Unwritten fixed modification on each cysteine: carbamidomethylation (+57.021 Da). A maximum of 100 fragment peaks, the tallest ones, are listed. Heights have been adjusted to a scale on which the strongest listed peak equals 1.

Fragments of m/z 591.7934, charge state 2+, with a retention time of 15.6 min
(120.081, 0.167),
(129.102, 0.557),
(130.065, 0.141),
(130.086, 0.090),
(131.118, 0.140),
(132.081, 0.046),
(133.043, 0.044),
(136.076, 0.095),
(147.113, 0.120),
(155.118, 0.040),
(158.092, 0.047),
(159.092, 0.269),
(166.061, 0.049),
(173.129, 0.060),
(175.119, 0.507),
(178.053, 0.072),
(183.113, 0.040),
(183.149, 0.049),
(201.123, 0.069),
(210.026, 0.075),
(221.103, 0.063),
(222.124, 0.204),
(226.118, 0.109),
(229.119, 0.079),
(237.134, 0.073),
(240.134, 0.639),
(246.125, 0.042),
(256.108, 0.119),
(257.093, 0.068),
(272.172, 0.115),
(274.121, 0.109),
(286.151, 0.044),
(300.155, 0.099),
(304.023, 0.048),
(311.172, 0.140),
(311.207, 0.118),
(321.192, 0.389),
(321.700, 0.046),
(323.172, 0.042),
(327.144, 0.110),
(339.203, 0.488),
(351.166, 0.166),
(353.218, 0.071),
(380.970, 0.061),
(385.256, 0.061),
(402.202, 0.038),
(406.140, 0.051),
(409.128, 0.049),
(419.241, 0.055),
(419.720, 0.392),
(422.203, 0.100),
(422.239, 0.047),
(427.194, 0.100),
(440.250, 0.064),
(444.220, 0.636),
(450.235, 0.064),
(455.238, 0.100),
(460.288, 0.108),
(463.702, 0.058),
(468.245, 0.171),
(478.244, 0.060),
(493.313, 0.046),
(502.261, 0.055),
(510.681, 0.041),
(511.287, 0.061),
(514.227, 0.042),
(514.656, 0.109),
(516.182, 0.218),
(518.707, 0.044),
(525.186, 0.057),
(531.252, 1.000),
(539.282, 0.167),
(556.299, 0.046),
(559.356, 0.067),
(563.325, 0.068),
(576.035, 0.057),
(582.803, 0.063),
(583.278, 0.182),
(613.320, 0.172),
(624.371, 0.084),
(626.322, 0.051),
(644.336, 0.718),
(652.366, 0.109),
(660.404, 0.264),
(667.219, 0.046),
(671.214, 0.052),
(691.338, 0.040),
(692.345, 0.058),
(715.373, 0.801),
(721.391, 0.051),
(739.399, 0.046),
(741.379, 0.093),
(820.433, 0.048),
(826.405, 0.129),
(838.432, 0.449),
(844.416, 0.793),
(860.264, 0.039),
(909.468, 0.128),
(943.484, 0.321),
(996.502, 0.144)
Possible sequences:
1) WSAPQGHFPR: confident
Mods: none | Formula: C55H75N17O13 | Matched intensity: 21% | Cleavages seen: 9 of 9
Peak annotations:
* 175.119 = y1
* 272.172 = y2
* 419.241 = y3
* 556.299 = y4
* 613.320 = y5
* 741.379 = y6
* 838.432 = y7
* 419.720 = y7²⁺
* 909.468 = y8
* 455.238 = y8²⁺
* 996.502 = y9
* 274.121 = b2
* 158.092 = y1-NH3
* 256.108 = b2-H2O
* 327.144 = b3-H2O
* 246.125 = a2
* 583.278 = prec-NH3²⁺
* 120.081 = immonium F
* 159.092 = immonium W

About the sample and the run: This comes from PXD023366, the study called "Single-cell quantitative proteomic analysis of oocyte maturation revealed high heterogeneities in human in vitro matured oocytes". The specimen is from Homo sapiens. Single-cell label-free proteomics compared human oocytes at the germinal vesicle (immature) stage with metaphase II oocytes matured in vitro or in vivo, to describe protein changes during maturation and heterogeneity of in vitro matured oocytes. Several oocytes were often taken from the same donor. Sample conditions: material: oocyte (single cell); time: metaphase II; treatment: in vitro maturation. Cleaved with trypsin. Fragmentation: HCD; instrument: Q Exactive HF.